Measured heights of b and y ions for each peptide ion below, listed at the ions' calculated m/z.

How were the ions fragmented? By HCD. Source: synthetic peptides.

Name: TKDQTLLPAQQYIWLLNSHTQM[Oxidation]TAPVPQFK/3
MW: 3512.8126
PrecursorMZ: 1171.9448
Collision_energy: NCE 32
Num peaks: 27
147.113 2 y1
230.150 8 b2
294.181 15 y2
345.177 6 b3
422.240 4 y3
473.235 5 b4
519.293 100 y4
574.283 6 b5
618.361 2 y5
687.367 15 b6
700.853 1 y12^2+
715.414 19 y6
744.369 2 y13^2+
786.451 6 y7
800.451 32 b7
897.504 1 b8
968.541 2 b9
1034.534 2 y9
1145.588 3 y19^2+
1162.593 3 y10
1263.640 4 y11
1357.692 8 y23^2+
1400.699 4 y12
1414.234 2 y24^2+
1487.731 3 y13
1601.774 4 y14
1714.858 2 y15

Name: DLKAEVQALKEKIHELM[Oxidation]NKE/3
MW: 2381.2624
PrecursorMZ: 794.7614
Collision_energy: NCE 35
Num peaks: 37
148.060 33 y1
229.118 42 b2
276.155 56 y2
357.213 21 b3
390.198 38 y3
392.714 7 b7^2+
428.250 100 b4
458.713 14 y7^2+
515.255 5 y8^2+
537.234 30 y4
557.293 41 b5
579.303 9 y9^2+
613.343 12 b11^2+
643.824 9 y10^2+
650.318 27 y5
656.361 22 b6
677.390 11 b12^2+
707.872 9 y11^2+
733.932 10 b13^2+
764.414 7 y12^2+
779.360 22 y6
784.420 12 b7
799.932 14 y13^2+
802.462 8 b14^2+
855.457 26 b8
863.961 14 y14^2+
866.983 6 b15^2+
913.496 20 y15^2+
916.419 33 y7
923.525 6 b16^2+
968.541 11 b9
978.017 19 y16^2+
997.043 10 b17^2+
1013.536 53 y17^2+
1029.503 11 y8
1157.598 6 y9
1286.641 6 y10

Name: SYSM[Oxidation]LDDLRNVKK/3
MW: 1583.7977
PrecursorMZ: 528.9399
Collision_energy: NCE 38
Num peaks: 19
147.113 100 y1
251.103 54 b2
275.208 40 y2
338.135 8 b3
374.276 4 y3
379.256 57 y6^2+
436.769 16 y7^2+
485.170 1 b4
488.319 5 y4
494.283 13 y8^2+
550.825 35 y9^2+
624.342 15 y10^2+
644.420 7 y5
667.858 51 y11^2+
749.390 2 y12^2+
757.504 29 y6
872.531 18 y7
987.558 22 y8
1100.642 28 y9

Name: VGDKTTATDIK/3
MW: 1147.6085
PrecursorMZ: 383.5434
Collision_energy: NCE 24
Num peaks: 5
147.113 39 y1
260.197 50 y2
476.271 12 y4
496.767 12 y9^2+
525.277 100 y10^2+

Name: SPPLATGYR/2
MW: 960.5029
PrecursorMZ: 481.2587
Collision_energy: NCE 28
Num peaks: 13
175.119 1 y1
185.092 28 b2
282.145 4 b3
338.182 1 y2
389.216 22 y7^2+
395.229 2 b4
437.743 36 y8^2+
466.266 2 b5
496.251 7 y4
567.289 16 y5
680.373 10 y6
777.425 100 y7
874.478 1 y8

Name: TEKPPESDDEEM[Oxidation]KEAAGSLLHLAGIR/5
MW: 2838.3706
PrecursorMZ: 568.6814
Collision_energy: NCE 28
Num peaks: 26
175.119 13 y1
231.098 48 b2
333.706 36 y6^2+
341.674 33 b6^2+
345.224 9 y3
385.190 10 b7^2+
390.248 17 y7^2+
416.262 33 y4
442.703 9 b8^2+
456.245 14 b4
518.817 35 y10^2+
528.296 17 y15^3+
529.346 36 y5
553.298 9 b5
554.335 42 y11^2+
571.310 18 y16^3+
589.854 39 y12^2+
614.324 34 y17^3+
652.667 53 y18^3+
654.375 25 y13^2+
666.405 31 y6
682.341 22 b6
691.009 41 y19^3+
720.020 100 y20^3+
795.385 23 y22^3+
827.736 33 y23^3+

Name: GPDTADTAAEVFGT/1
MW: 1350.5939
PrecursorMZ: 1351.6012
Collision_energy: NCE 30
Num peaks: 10
155.081 11 b2
270.108 59 b3
371.156 50 b4
442.193 64 b5
557.220 97 b6
658.268 63 b7
729.305 55 b8
800.342 57 b9
929.385 100 b10
1028.453 56 b11

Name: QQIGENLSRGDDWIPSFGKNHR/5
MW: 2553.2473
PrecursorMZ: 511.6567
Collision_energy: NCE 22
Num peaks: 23
175.119 1 y1
257.124 2 b2
314.835 20 y8^3+
370.208 1 b3
379.706 2 y6^2+
423.222 4 y7^2+
426.221 1 y3
471.749 100 y8^2+
491.241 1 y12^3+
528.291 3 y9^2+
556.273 1 b5
591.292 9 y15^3+
611.337 2 y5
628.987 2 y16^3+
657.308 10 b12^2+
667.001 1 y17^3+
670.315 2 b6
736.357 7 y12^2+
750.347 22 b13^2+
758.406 1 y6
806.889 1 b14^2+
845.438 2 y7
1313.608 1 b12

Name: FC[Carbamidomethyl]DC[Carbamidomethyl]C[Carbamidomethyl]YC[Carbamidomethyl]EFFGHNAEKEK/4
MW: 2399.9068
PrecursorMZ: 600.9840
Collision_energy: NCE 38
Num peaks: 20
147.113 100 y1
267.150 32 y4^2+
276.155 36 y2
308.106 72 b2
404.250 12 y3
423.133 70 b3
428.220 27 y7^2+
456.730 38 y8^2+
530.265 38 y9^2+
583.164 42 b4
603.799 30 y10^2+
604.330 34 y5
668.320 13 y11^2+
718.373 44 y6
743.195 34 b5
748.335 25 y12^2+
855.432 11 y7
912.453 61 y8
1059.522 34 y9
1206.590 10 y10

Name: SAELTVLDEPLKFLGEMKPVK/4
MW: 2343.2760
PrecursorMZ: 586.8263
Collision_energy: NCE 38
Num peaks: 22
147.113 28 y1
159.076 100 b2
246.181 7 y2
288.119 64 b3
301.688 4 y5^2+
343.234 85 y3
401.203 5 b4
471.329 13 y4
588.844 16 y10^2+
602.369 10 y5
693.913 39 y12^2+
731.412 6 y6
758.434 21 y13^2+
788.433 42 y7
815.947 30 y14^2+
872.489 52 y15^2+
901.518 24 y8
922.023 13 y16^2+
972.547 13 y17^2+
1048.586 30 y9
1176.681 9 y10
1386.818 10 y12

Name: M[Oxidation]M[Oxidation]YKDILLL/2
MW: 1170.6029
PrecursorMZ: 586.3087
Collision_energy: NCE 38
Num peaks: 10
132.102 50 y1
245.186 62 y2
295.078 56 b2
351.135 6 b5^2+
407.677 19 b6^2+
458.141 27 b3
586.236 10 b4
701.263 74 b5
814.347 100 b6
927.431 36 b7

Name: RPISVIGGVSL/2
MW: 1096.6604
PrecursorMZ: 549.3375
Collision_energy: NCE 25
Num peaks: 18
132.102 21 y1
219.134 87 y2
254.161 1 b2
318.202 2 y3
362.229 2 b7^2+
367.245 2 b3
375.224 2 y4
390.740 12 b8^2+
432.245 5 y5
440.274 17 b9^2+
483.790 32 b10^2+
545.329 3 y6
553.346 8 b5
666.430 20 b6
723.451 7 b7
780.473 44 b8
879.541 100 b9
966.573 16 b10

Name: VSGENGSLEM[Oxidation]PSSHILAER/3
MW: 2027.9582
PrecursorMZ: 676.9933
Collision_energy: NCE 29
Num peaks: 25
175.119 11 y1
187.108 25 b2
244.129 3 b3
304.162 8 y2
369.716 4 y6^2+
373.172 12 b4
375.199 9 y3
488.283 19 y4
505.275 36 y9^2+
578.793 29 y10^2+
601.367 9 y5
643.314 27 y11^2+
699.856 32 y12^2+
738.426 9 y6
743.372 35 y13^2+
771.883 57 y14^2+
825.458 10 y7
828.904 38 y15^2+
893.425 4 y16^2+
912.490 4 y8
921.936 25 y17^2+
965.452 29 y18^2+
1009.543 100 y9
1156.578 15 y10
1285.620 9 y11

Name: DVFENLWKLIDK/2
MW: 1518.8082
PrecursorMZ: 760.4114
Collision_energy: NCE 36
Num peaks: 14
147.113 53 y1
215.103 97 b2
262.140 100 y2
362.171 19 b3
375.224 51 y3
488.308 66 y4
616.403 60 y5
653.364 17 y10^2+
718.341 12 b6
802.482 54 y6
915.566 34 y7
1029.609 51 y8
1158.652 18 y9
1305.720 38 y10